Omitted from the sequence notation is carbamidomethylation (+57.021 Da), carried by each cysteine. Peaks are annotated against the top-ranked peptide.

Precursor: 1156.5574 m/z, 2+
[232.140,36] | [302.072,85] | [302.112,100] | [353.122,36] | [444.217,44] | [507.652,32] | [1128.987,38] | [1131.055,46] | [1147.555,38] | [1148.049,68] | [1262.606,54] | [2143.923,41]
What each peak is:
232.140	y2
444.217	y4
1147.555	b9
1148.049	precursor-NH3^2
1262.606	y11
Match: QWLENIHEPFDQFLAPDGR (60%)
Measured neutral mass: 2311.100 Da

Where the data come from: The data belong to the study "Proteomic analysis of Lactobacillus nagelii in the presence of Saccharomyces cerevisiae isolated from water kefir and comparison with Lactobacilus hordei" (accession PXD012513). Conditions of this sample: organism: Liquorilactobacillus hordei; strain: TMW 1.1822; material: whole culture cells; treatment: none (single culture); time: 10 hour; medium: water kefir medium. The sample was digested using trypsin. Recorded with HCD fragmentation (instrument: Q Exactive HF).